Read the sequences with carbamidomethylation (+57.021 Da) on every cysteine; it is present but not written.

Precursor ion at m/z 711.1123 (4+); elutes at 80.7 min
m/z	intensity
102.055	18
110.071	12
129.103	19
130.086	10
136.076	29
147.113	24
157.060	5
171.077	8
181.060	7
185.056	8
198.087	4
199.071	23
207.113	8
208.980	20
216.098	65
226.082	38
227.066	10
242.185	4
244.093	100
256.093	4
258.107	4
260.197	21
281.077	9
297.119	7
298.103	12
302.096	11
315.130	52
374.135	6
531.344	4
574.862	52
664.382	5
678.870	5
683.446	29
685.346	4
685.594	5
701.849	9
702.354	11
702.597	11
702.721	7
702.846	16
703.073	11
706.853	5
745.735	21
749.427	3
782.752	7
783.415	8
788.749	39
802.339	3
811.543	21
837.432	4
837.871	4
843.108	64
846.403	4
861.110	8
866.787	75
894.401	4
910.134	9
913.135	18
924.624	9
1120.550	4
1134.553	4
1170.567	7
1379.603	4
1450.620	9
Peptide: NEAYEEDTLREEVDSHIKPAGVVLK
Confidence: very high
Elemental formula: C123H197N33O44
Calculated mass: 2840.4192 Da
Explained intensity: 72%
Bonds covered: 13 of 24
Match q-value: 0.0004
Residues the ladder does not order: N1-E2, T8-D14, P19-V23
Marked peaks: 244.093 (b(2)), 866.787 (y(23)+++), 216.098 (a(2)), 843.108 (y(22)+++), 315.130 (b(3)), 574.862 (y(11)++), 788.749 (y(21)+++), 226.082 (b(2)-H2O), 683.446 (y(7)), 136.076 (imm Y), 147.113 (y(1)), 260.197 (y(2)), 811.543 (y(8)), 745.735 (y(20)+++), 129.103 (y(1)-H2O), 102.055 (imm E), 298.103 (b(3)-NH3), 110.071 (imm H), 227.066 (b(2)-NH3), 130.086 (y(1)-NH3), 924.624 (y(9)), 297.119 (b(3)-H2O), 702.721 (y(19)+++), 706.853 (parent-NH3++++), 664.382 (y(18)+++), 242.185 (y(2)-H2O), 531.344 (y(10)++)

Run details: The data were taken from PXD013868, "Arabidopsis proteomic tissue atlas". The sample was sourced from Arabidopsis thaliana. Recorded for this sample: strain: Columbia-0; genotype: wild type. Protein digestion was performed with trypsin. Mass spectrometer: Q Exactive HF. Fragmentation method: HCD.